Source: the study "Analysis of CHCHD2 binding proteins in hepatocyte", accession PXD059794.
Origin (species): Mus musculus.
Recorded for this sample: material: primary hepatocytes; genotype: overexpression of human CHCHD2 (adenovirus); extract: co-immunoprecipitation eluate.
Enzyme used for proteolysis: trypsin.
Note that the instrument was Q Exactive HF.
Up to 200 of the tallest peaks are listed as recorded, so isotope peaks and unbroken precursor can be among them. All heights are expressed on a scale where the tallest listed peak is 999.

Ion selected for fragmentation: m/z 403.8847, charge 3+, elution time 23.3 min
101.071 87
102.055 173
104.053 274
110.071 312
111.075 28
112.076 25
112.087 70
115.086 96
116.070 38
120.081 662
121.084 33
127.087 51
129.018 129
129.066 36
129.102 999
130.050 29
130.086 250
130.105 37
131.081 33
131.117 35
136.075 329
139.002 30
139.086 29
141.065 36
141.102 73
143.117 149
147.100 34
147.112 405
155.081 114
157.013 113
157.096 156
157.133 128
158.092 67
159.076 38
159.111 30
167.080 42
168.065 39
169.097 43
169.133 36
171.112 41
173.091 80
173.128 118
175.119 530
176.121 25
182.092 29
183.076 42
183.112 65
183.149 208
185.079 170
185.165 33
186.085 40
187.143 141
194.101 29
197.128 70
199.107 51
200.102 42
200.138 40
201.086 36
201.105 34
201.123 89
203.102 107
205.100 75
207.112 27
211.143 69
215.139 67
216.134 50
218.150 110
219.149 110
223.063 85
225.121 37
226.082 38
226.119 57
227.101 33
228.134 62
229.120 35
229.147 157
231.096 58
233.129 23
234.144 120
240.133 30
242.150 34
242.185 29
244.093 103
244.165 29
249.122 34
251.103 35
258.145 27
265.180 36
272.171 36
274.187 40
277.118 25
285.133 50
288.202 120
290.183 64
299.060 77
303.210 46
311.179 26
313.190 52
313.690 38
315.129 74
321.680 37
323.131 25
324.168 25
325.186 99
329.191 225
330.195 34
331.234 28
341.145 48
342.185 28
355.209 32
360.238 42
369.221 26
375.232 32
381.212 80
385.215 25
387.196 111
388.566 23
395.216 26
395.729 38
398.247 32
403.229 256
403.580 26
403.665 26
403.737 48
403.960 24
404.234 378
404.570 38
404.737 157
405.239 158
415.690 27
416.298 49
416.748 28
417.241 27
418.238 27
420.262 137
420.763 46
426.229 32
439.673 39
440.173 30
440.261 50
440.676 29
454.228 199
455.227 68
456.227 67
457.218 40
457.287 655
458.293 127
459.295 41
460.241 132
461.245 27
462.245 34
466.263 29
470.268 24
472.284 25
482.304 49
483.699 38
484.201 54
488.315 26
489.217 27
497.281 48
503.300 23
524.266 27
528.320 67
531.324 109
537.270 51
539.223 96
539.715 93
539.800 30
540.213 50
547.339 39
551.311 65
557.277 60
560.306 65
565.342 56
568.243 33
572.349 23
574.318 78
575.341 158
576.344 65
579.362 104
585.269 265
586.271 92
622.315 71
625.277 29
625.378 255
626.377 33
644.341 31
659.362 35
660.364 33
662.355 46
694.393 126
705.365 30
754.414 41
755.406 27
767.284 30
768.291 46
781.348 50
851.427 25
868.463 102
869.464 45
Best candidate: MPINEPAPGRK
Confidence: 99%
Also possible: none
Elemental formula: C52H88N16O15S
Matched intensity: 31%
Cleavages seen: 9 of 10
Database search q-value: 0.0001
Measured neutral mass: 1208.632 Da
Annotation:
ion	m/z
immonium E	102.055
immonium M	104.053
immonium R-NH3	112.087
y1-H2O	129.102
y1-NH3	130.086
y1-H2O M+1	130.105
y1	147.112
APG internal	226.119
y4²⁺	229.147
y2	303.210
y6²⁺	313.190
y6²⁺ M+1	313.690
b3-H2O	324.168
PIN internal	325.186
NEP internal	341.145
b3	342.185
y3	360.238
y8-NH3²⁺	426.229
y4-NH3	440.261
PINE internal	454.228
PINE internal M+1	455.227
y4	457.287
y4 M+1	458.293
y4 M+2	459.295
y5	528.320
y10²⁺	539.800
a5	557.277
b5-NH3	568.243
b5	585.269
b5 M+1	586.271
PINEPA internal	622.315
y6	625.378
y6 M+1	626.377
y7	754.414
y8-NH3	851.427
y8	868.463
y8 M+1	869.464